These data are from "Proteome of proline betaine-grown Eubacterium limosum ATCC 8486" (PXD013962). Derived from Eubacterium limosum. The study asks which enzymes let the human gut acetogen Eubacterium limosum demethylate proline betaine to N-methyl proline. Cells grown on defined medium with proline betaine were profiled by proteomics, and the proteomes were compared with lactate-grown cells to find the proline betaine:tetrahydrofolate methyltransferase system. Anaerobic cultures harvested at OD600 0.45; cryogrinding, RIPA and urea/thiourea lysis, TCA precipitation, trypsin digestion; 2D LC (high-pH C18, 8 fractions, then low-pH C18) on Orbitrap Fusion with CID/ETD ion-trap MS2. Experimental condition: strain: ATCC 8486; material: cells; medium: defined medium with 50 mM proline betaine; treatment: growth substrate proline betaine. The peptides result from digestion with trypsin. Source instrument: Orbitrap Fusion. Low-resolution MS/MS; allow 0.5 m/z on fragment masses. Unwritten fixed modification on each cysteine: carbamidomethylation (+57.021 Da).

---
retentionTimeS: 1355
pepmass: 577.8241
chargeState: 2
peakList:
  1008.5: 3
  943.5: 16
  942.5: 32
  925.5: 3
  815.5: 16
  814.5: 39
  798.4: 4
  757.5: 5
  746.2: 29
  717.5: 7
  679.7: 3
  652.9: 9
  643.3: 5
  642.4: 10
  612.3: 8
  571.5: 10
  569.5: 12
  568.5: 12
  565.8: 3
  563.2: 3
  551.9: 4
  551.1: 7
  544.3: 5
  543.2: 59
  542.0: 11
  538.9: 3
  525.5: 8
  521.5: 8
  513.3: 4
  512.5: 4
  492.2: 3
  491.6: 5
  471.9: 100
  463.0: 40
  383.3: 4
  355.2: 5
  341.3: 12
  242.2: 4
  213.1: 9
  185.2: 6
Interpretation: IVQGDVPEGLK 99%
PTMs: none | Molecular formula: C51H87N13O17 | Calculated monoisotopic mass: 1153.6343 Da | Precursor mass error: -0.6 ppm | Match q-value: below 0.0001 | From protein: Chaperone protein ClpB (clpB, A0ABT5UIP6) | Protein positions: 228-238 | Species: Eubacterium limosum | Observed mass: 1153.634 Da | Order not shown by the fragments: P7-L10
Fragment matches: {"y5": 543.2, "y6": 642.4, "y7": 757.5, "y8": 814.5, "y9": 942.5, "y9^2": 471.9, "y10^2": 521.5, "b2": 213.1, "b3": 341.3, "b5": 513.3, "b6": 612.3, "b10": 1008.5, "y2-H2O": 242.2, "y9-NH3": 925.5, "y9-H2O^2": 463.0, "a2": 185.2, "p-H2O^2": 568.5, "y5 13C": 544.3, "y6 13C": 643.3, "y8 13C": 815.5, "y9 13C": 943.5}